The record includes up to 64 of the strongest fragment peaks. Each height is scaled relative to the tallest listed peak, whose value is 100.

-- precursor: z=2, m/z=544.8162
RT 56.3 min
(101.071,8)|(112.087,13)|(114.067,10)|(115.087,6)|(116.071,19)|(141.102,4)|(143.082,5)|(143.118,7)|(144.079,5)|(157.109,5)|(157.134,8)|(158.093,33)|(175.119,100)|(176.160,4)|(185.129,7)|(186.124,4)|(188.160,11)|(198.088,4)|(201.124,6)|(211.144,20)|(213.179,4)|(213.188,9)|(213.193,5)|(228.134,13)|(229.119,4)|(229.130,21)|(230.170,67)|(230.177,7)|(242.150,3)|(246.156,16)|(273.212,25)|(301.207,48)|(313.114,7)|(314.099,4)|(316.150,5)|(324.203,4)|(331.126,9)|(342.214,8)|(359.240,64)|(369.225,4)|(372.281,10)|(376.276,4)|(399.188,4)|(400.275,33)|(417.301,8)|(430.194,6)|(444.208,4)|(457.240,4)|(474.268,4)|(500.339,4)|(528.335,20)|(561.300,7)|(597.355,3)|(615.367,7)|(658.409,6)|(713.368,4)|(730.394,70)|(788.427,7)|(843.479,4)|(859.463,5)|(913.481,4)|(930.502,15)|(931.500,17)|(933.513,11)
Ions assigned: 101.071 -> immonium Q; 112.087 -> immonium R-NH3; 157.109 -> y1-H2O; 157.134 -> internal LA-CO; 158.093 -> y1-NH3; 175.119 -> y1; 185.129 -> internal LA; 201.124 -> internal DL-CO; 228.134 -> internal VQ; 229.119 -> internal DL; 229.130 -> y2-NH3; 230.170 -> intact tag; 246.156 -> y2; 273.212 -> a1; 301.207 -> b1; 313.114 -> internal QSD-H2O; 316.150 -> internal SDL; 331.126 -> internal QSD; 342.214 -> y3-NH3; 359.240 -> y3; 372.281 -> a2; 400.275 -> b2; 430.194 -> internal VQSD; 444.208 -> internal QSDL; 457.240 -> y4-NH3; 474.268 -> y4; 500.339 -> a3; 528.335 -> b3; 561.300 -> y5; 597.355 -> b4-H2O; 615.367 -> b4; 713.368 -> b5-NH3; 730.394 -> b5; 788.427 -> y7; 843.479 -> b6
Possible peptides:
1. [TMT6plex]-AVQSDLAR - 99%
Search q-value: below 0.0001
Protein: peptidylprolyl isomerase (zda, Q7K3D4)
Location: 322-329
Taxon: Drosophila melanogaster

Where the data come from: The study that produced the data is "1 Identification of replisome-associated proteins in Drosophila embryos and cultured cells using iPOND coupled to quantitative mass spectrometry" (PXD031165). The analysed material came from Drosophila melanogaster. Digestion: trypsin. Tandem mass spectra were obtained by HCD.